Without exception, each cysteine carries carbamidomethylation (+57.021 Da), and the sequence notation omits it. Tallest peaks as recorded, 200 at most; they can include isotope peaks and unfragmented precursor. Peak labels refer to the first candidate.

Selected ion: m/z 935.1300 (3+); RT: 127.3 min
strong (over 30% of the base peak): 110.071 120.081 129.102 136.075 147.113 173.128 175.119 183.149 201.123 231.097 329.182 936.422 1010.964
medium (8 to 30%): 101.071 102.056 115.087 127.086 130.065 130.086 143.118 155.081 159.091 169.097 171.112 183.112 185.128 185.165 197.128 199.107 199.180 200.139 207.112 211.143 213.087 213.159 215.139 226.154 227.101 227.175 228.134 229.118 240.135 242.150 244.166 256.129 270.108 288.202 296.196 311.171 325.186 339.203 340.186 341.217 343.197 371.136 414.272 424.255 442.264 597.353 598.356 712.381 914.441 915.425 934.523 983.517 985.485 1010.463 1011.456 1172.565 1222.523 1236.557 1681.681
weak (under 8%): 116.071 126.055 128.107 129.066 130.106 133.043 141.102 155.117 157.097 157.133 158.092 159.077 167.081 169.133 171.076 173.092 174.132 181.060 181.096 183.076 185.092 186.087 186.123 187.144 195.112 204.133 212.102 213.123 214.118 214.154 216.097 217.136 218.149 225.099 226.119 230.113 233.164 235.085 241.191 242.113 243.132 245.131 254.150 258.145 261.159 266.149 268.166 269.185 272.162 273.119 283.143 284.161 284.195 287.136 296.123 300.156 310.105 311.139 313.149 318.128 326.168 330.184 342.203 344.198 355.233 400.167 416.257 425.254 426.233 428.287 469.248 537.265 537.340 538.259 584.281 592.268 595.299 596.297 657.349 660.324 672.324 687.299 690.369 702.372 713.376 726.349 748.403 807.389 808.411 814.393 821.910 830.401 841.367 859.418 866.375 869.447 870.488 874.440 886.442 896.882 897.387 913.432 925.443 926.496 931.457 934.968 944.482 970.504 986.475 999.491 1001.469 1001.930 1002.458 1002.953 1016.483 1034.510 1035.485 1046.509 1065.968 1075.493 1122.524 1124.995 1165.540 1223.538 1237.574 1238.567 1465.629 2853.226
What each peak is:
101.071,Q immonium
102.056,E immonium
110.071,H immonium
120.081,F immonium
129.102,y1-H2O
130.086,y1-NH3
130.106,y1-H2O 13C
147.113,y1
173.128,a2
174.132,a2 13C
183.112,b2-H2O
201.123,b2
228.134,internal-VAG
242.150,internal-AGI
244.166,a3
254.150,b3-H2O
272.162,b3
284.195,internal-GII
311.171,b4-H2O
326.168,internal-VEP
329.182,b4
330.184,b4 13C
339.203,internal-PIQ
340.186,internal-EPI
341.217,internal-VAGI
342.203,internal-IVE
355.233,internal-AGII
414.272,a5
424.255,b5-H2O
426.233,internal-PIQS
442.264,b5
537.340,b6-H2O
597.353,y4
598.356,y4 13C
712.381,y5
841.367,y15^2+
896.882,y16-NH3^2+
897.387,y16-NH3^2+ 13C
914.441,y7
985.485,y8
1001.469,y18-H2O^2+
1001.930,y18-NH3^2+
1010.463,y18^2+
1010.964,y18^2+ 13C
1065.968,y19-H2O^2+
1122.524,y9
1172.565,y21-NH3^2+
1236.557,y10
1465.629,y13
First choice: TVAGIIVEPIQSEGGDNHASDDFFRK as its M+1 isotope
ID confidence: probable, 90%
Elemental formula: C122H188N34O42
Calculated mass: 2801.3620 Da
Explained intensity: 43%
Bonds covered: 14 of 25
Species: Homo sapiens

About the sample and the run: Organism(s): Homo sapiens. Sample details: strain: ZR-75-1; material: cultured breast cancer cells; health: breast carcinoma cell line; method: label-free LC-MS/MS, Q Exactive. Peptides were generated by digestion with trypsin. Precursor fragmentation: HCD.